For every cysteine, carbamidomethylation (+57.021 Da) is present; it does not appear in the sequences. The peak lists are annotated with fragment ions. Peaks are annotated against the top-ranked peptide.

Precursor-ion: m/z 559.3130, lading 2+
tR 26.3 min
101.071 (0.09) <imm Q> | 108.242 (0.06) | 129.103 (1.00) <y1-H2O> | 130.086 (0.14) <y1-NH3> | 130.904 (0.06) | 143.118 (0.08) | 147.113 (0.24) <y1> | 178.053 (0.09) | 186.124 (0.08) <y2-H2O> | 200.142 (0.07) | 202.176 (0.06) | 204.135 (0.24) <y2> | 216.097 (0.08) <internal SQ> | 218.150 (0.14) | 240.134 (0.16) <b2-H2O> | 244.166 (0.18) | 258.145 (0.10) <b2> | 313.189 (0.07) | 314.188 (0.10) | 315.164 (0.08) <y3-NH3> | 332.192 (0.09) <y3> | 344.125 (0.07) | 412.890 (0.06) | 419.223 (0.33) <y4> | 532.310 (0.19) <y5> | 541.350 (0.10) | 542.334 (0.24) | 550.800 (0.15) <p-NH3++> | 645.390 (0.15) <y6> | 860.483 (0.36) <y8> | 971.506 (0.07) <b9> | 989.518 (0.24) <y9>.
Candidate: KESQLISQGK
Match confidence: almost certain
Molecular formula: C47H84N14O17
Mass error: -2.2 ppm
Intensity explained: 73%
Backbone bonds with an ion: 8 of 9
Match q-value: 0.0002
Neutral mass: 1116.611 Da
Stretches of unproven order: S3-Q4

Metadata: Protease for the digest: trypsin. Data were collected with HCD fragmentation on Q Exactive.